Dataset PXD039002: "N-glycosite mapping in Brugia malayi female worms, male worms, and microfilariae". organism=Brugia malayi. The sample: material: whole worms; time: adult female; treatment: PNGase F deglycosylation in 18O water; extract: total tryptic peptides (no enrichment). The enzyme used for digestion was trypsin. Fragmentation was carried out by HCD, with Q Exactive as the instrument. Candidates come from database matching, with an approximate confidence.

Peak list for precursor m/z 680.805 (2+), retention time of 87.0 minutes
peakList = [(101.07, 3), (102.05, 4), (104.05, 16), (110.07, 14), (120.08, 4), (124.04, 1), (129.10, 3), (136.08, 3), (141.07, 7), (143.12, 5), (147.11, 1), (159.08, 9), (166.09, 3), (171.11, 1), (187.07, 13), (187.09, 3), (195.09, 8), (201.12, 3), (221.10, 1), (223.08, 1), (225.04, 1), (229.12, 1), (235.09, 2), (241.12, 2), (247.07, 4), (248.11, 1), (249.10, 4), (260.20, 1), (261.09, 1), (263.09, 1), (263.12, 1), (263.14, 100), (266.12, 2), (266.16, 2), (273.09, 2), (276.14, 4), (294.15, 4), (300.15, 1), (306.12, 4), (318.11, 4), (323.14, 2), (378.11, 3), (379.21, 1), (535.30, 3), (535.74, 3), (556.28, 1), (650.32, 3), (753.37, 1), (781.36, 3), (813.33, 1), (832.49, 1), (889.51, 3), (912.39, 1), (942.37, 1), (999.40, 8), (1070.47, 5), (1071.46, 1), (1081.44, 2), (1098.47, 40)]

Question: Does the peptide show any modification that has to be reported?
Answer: Nope.

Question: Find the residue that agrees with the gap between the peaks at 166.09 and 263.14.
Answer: Gap of 97.05 observed, consistent with residue mass 97.05 for proline (P).

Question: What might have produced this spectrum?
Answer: GEMMDLQHGVPF
Est. probability: 0.99

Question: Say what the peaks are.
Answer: 166.09 [y1+], 263.14 [y2+], 556.28 [y5+], 187.07 [b2+], 318.11 [b3+], 942.37 [b8+], 999.40 [b9+], 1098.47 [b10+], 1081.44 [b10-NH3+], 159.08 [a2+], 1070.47 [a10+], 195.09 [int(HG)], 201.12 [int(DL-CO)], 229.12 [int(DL)], 235.09 [int(MM-CO)], 247.07 [int(MD)], 261.09 [int(EM)], 263.09 [int(MM)], 266.12 [int(QH)], 294.15 [int(HGV)], 323.14 [int(QHG)], 378.11 [int(MMD)], 379.21 [int(LQH)], 101.07 [immonium Q], 102.05 [immonium E], 104.05 [immonium M], 110.07 [immonium H], 120.08 [immonium F]

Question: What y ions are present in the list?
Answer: y1, y2 and y5.

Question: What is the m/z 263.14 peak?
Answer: The annotation at m/z 263.14 is y2+, which stands for the last 2 residues (PF), charge 1+.

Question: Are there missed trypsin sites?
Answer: It has none.